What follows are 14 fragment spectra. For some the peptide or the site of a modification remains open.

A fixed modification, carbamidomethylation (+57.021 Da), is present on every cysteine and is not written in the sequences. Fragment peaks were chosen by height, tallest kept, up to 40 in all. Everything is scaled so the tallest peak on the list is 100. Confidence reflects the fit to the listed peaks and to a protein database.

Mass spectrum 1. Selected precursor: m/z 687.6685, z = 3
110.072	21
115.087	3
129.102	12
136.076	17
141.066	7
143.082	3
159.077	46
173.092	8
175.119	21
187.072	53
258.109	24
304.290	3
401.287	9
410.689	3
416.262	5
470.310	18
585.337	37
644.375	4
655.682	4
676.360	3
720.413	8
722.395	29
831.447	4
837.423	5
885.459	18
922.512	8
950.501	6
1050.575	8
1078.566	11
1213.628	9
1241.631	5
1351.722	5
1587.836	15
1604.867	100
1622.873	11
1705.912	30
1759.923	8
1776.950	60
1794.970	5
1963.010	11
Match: DAATPRPQLQYHDS(+79.97)ILR, probability 0.99
Modifications: phosphorylation on S14
Calculated monoisotopic mass: 2059.9841 Da
Explained intensity: 86%
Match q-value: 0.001
Protein: Dystroglycan-type cadherin-like domain-containing protein (A0A913WQ87)
Annotated peaks:
1604.867 y13-H3PO4
1776.950 y15-H3PO4
187.072 b2
159.077 a2
585.337 y5-H3PO4
1705.912 y14-H3PO4
722.395 y6-H3PO4
258.109 b3
110.072 immonium H
175.119 y1
885.459 y7-H3PO4
470.310 y4-H3PO4
136.076 immonium Y
1078.566 b10
1213.628 a11
401.287 y3
922.512 a9
173.092 int(AT)
720.413 int(PRPQLQ)
1050.575 a10
950.501 b9
1351.722 y11-H3PO4
837.423 b8
1241.631 b11
676.360 y11-H3PO4^2+
115.087 int(AA-CO)
410.689 y6^2+
143.082 int(AA)

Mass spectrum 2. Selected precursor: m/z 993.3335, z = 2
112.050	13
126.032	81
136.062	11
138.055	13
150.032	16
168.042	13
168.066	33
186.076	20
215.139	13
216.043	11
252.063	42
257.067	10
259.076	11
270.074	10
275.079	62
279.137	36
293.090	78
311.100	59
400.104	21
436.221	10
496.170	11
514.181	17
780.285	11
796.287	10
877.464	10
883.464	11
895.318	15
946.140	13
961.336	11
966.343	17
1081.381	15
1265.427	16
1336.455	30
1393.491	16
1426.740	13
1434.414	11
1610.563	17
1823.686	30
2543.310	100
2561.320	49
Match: RDDYDDDADS(+79.97)DAGSEM(+15.99)L, probability 0.99
Modifications: phosphorylation on S10 and oxidation on M16
Calculated monoisotopic mass: 1984.6517 Da
Explained intensity: 19%
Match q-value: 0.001
Protein: G-protein coupled receptors family 1 profile domain-containing protein (A0A913X7H3)
Annotated peaks:
279.137 y2
1336.455 b12-H3PO4
966.343 b8
1393.491 b13-H3PO4
1265.427 b11-H3PO4
895.318 b7
1081.381 b9
215.139 y2-CH4SO
1434.414 b12
780.285 b6
961.336 prec-CH4SO^2+

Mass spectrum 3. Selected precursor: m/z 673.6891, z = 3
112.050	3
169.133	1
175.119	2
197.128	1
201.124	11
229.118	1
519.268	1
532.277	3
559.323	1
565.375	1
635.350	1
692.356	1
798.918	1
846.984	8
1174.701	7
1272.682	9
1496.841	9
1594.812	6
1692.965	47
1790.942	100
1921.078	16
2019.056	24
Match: DIPVGHQPPSRPAS(+79.97)VLLR, probability 0.35; else DIPVGHQPPS(+79.97)RPASVLLR, probability 0.25
Annotated peaks (first sequence):
1790.942 y16
1692.965 y16-H3PO4
2019.056 prec
201.124 a2
1272.682 y11
1496.841 y14-H3PO4
846.984 y16-H3PO4^2+
1174.701 y11-H3PO4
1594.812 y14
175.119 y1
519.268 int(PVGHQ)
635.350 y17^3+
692.356 y12-NH3^2+
197.128 int(PV)
229.118 b2
169.133 int(PV-CO)

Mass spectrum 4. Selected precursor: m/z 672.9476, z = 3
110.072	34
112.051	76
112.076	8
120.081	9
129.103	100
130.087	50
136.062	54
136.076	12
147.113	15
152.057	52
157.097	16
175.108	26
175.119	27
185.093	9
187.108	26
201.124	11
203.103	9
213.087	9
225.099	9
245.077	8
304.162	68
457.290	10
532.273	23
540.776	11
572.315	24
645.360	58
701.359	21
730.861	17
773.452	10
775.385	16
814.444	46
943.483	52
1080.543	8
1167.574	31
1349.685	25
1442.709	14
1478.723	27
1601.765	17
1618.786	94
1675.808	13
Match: TTS(+79.97)AES(+79.97)ISHELEDRPGK, probability 0.80; else TT(+79.97)SAES(+79.97)ISHELEDRPGK, probability 0.10; else T(+79.97)TSAES(+79.97)ISHELEDRPGK, probability 0.10
Protein: Uncharacterized protein (A0A913YCI8)
Annotated peaks (first sequence):
129.103 y1-H2O
943.483 y8
130.087 y1-NH3
814.444 y7
110.072 immonium H
1167.574 y10
1478.723 y13-H3PO4
175.108 a2
187.108 y2-NH3
1349.685 y12-H3PO4
572.315 y5
701.359 y6
775.385 y14-H3PO4^2+
147.113 y1
540.776 y9^2+
457.290 y4
185.093 b2-H2O
203.103 b2
1080.543 y9

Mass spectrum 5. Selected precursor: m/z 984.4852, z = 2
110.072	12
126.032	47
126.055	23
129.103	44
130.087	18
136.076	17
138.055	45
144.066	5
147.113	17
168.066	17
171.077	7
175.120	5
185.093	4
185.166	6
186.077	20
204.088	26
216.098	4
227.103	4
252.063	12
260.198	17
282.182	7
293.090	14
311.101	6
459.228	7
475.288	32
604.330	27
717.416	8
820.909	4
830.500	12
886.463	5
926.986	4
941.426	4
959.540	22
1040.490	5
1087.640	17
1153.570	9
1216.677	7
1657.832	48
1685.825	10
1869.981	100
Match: VLS(+79.97)NEEEKELIESGALK, probability 0.99
Modifications: phosphorylation on S3
Calculated monoisotopic mass: 1966.9500 Da
Explained intensity: 43%
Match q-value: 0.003
Annotated peaks:
1657.832 y15-H3PO4
129.103 y1-H2O
475.288 y5
604.330 y6
959.540 y9
130.087 y1-NH3
147.113 y1
1087.640 y10
260.198 y2
830.500 y8
1153.570 b10-H3PO4
717.416 y7
282.182 b3-H3PO4
1216.677 y11
185.166 a2
1040.490 b9-H3PO4
216.098 int(SGA)

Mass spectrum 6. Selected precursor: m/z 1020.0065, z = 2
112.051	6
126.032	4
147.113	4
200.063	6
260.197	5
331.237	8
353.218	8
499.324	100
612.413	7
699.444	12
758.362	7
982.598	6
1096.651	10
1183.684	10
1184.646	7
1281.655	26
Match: ALDGSSNLSNS(+79.97)LTSLPAAIK, probability 0.70; else ALDGSSNLSNSLT(+79.97)SLPAAIK, probability 0.10
Protein: Ras-GAP domain-containing protein (A0A913YSJ9)
Annotated peaks (first sequence):
499.324 y5
1281.655 y12
699.444 y7
1183.684 y12-H3PO4
1096.651 y11-H3PO4
331.237 y3
353.218 int(LPAA)
758.362 b8
612.413 y6
982.598 y10-H3PO4
260.197 y2
147.113 y1

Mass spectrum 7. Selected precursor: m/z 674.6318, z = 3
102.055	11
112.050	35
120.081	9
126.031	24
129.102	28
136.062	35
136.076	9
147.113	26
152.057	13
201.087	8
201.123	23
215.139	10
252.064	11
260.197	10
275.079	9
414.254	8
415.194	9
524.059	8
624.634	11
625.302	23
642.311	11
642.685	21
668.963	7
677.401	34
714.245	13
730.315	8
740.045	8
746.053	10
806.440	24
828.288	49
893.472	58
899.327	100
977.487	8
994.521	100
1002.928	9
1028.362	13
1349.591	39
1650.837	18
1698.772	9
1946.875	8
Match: RSSS(+79.97)SENAETSENGFVLK, probability 0.30; else RSS(+79.97)SSENAETSENGFVLK, probability 0.25; else RS(+79.97)SSSENAETSENGFVLK, probability 0.25; else RSSSS(+79.97)ENAETSENGFVLK, probability 0.20
Protein: choline-phosphate cytidylyltransferase (A0A913XQI7)
Annotated peaks (first sequence):
994.521 y9
899.327 b8
893.472 y8
828.288 b7
677.401 y6
129.102 y1-H2O
147.113 y1
806.440 y7
1028.362 b9
714.245 b6
102.055 immonium E
260.197 y2
120.081 immonium F
977.487 y9-NH3
201.087 int(AE)
730.315 b7-H3PO4
668.963 prec-NH3^3+

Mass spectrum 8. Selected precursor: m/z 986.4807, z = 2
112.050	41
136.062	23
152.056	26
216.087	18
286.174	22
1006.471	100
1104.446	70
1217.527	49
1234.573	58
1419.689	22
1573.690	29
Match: IATLGALDLGGAS(+79.97)TQNAYR, probability 0.60; else IATLGALDLGGAST(+79.97)QNAYR, probability 0.30
Protein: Apyrase (A0A913XH03)
Annotated peaks (first sequence):
1006.471 y10-H3PO4
1104.446 y10
1234.573 y12-H3PO4
1217.527 y11
1573.690 y15
286.174 b3

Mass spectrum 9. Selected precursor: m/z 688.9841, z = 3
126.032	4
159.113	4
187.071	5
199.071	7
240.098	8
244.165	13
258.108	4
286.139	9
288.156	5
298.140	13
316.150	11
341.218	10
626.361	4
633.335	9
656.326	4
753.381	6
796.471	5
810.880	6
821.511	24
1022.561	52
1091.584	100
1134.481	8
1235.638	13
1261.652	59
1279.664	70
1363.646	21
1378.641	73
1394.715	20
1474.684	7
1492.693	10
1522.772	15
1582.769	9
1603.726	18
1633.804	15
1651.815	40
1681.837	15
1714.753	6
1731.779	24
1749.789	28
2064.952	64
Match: (+42.01)-SSVEQESSSNS(+79.97)PPAKRPR, probability 0.50; else (+42.01)-SSVEQESS(+79.97)SNSPPAKRPR, probability 0.15; else (+42.01)-SSVEQES(+79.97)SSNSPPAKRPR, probability 0.10; else (+42.01)-SSVEQESSS(+79.97)NSPPAKRPR, probability 0.10
Protein: E1 ubiquitin-activating enzyme (A0A913XYA1)
Annotated peaks (first sequence):
1651.815 y15-H3PO4
1749.789 y15
821.511 y7
1731.779 y15-H2O
1363.646 y12
1394.715 y13-H3PO4
1603.726 y14-NH3
1522.772 y14-H3PO4
298.140 b3-H2O
316.150 b3
1492.693 y13
633.335 y12-H3PO4^2+
199.071 b2-H2O
1474.684 y13-H2O
810.880 y14^2+
288.156 a3
656.326 prec-H3PO4^3+

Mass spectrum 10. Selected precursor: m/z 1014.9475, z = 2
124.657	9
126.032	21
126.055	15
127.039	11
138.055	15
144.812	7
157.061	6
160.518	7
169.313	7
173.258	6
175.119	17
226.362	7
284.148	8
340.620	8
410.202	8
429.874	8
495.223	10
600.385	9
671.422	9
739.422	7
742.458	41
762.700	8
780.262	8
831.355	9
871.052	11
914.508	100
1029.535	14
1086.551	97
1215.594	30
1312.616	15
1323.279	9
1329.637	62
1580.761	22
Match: ASSSS(+79.97)SLNEGDGDAAQALLR, probability 0.25; else ASSS(+79.97)SSLNEGDGDAAQALLR, probability 0.20; else ASS(+79.97)SSSLNEGDGDAAQALLR, probability 0.15; else AS(+79.97)SSSSLNEGDGDAAQALLR, probability 0.15
Annotated peaks (first sequence):
914.508 y9
1086.551 y11
1329.637 y13
742.458 y7
1215.594 y12
175.119 y1
1312.616 y13-NH3
1029.535 y10
671.422 y6
600.385 y5

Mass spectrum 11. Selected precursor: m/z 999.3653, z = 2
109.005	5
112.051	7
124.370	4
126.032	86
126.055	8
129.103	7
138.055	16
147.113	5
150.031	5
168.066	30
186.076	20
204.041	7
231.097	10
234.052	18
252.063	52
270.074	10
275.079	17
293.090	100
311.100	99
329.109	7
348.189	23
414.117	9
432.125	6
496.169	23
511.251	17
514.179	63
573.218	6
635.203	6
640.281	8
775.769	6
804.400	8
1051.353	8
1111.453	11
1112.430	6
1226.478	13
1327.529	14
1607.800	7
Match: TENNNTDSAS(+79.97)DEEYSNK, probability 0.70; else TENNNTDS(+79.97)ASDEEYSNK, probability 0.25
Protein: Protein max (A0A913XDP7)
Annotated peaks (first sequence):
348.189 y3
511.251 y4
1327.529 y12-H3PO4
1226.478 y11-H3PO4
1111.453 y10-H3PO4
231.097 b2
1051.353 y8
640.281 y5
129.103 y1-H2O
573.218 b5
147.113 y1

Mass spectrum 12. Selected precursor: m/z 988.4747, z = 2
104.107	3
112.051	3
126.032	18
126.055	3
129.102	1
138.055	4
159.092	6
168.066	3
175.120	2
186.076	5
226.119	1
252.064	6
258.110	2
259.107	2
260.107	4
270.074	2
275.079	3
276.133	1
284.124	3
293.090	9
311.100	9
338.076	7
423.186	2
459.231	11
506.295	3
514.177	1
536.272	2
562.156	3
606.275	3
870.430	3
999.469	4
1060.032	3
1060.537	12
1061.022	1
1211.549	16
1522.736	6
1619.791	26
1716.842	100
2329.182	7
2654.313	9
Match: MQPPPTLPDEPLPDDASR, probability 0.90
Modifications: none
Calculated monoisotopic mass: 1974.9357 Da
Explained intensity: 55%
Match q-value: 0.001
Protein: Aminotransferase class V domain-containing protein (A0A913Y9N0)
Annotated peaks:
1716.842 y16
1619.791 y15
1211.549 y11
1522.736 y14
999.469 y9
260.107 b2
870.430 y8
606.275 y11^2+
506.295 int(PPPTL)
175.120 y1
226.119 int(QP)

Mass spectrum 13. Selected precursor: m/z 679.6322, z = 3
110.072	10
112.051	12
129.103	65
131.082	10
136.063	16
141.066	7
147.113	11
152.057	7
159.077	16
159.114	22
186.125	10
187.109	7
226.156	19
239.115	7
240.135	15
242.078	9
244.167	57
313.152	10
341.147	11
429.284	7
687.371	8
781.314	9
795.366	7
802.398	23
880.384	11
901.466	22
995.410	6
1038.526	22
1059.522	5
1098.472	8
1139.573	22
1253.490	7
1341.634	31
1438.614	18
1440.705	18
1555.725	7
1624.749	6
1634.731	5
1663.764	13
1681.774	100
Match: ASVGS(+79.97)DVSDTHVDEEGKPK, probability 0.75; else AS(+79.97)VGSDVSDTHVDEEGKPK, probability 0.25
Protein: Uncharacterized protein (A0A913XAP5)
Annotated peaks (first sequence):
1681.774 y16-H3PO4
129.103 y1-H2O
244.167 y2
1341.634 y12
802.398 y7
159.114 int(SV-CO)
1038.526 y9
1139.573 y10
901.466 y8
226.156 y2-H2O
1440.705 y13
159.077 b2
240.135 b3-H2O
147.113 y1
110.072 immonium H
131.082 a2
186.125 int(GK)
687.371 y6
429.284 y4
187.109 int(SV)
141.066 b2-H2O
239.115 int(TH)
1555.725 y14
1624.749 y15-H3PO4

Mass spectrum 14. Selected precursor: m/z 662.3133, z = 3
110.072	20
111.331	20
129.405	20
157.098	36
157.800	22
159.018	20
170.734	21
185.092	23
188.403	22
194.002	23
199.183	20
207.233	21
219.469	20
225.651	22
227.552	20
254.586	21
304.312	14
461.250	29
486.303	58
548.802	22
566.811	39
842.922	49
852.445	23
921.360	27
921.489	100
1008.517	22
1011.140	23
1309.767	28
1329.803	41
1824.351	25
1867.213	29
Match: SPSS(+79.97)PRSPTSPNSHTLPR, probability 0.20; else SPSSPRS(+79.97)PTSPNSHTLPR, probability 0.20; else SPS(+79.97)SPRSPTSPNSHTLPR, probability 0.10
Annotated peaks (first sequence):
921.489 y8
486.303 y4
157.098 a2
461.250 y8^2+
185.092 b2
1008.517 y9
110.072 immonium H

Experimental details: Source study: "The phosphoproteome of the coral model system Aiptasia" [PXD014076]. Species of origin: Exaiptasia diaphana. The protein sample was treated with trypsin for digestion. Processing: isotope clusters collapsed and converted to charge 1; other peaks left as measured.